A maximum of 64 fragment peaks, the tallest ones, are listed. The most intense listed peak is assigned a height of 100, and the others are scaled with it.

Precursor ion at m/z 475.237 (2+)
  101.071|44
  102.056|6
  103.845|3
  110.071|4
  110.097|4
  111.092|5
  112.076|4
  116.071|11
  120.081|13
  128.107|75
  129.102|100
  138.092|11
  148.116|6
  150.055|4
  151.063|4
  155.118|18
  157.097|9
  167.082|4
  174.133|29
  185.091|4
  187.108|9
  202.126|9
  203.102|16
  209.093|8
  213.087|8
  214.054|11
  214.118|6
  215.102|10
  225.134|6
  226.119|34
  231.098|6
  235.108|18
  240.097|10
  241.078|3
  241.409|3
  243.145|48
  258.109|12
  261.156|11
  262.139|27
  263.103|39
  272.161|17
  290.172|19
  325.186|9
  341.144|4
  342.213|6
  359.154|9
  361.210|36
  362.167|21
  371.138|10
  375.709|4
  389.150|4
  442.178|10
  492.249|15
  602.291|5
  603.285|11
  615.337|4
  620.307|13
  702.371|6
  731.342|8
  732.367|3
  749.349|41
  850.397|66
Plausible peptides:
  VTEQMAE[Methyl]K [90%]
PTMs: methylation on E7
Calculated mass: 948.4586 Da
Cleavages seen: 6 of 7
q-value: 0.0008
From protein: Nucleoside diphosphate kinase (ndk, P31103)
Protein positions: 41-48
Protein's organism: Bacillus subtilis
Neutral mass: 948.459 Da
What each peak is:
ion	m/z
imm(Q)	101.071
imm(E)	102.056
y1-18	129.102
y2-18	272.161
y2	290.172
internal-TEQ-18	341.144
internal-TEQ	359.154
y3	361.210
internal-EQM-18	371.138
internal-EQM	389.150
y4	492.249
y5-18	602.291
y5-17	603.285
y5	620.307
y6-18	731.342
y6	749.349
y7	850.397

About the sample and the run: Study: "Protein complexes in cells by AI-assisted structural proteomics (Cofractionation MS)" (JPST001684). Organism(s): Bacillus subtilis subsp. subtilis str. 168. Sample details: strain: 168. The sample was digested using trypsin. Instrument = Q Exactive.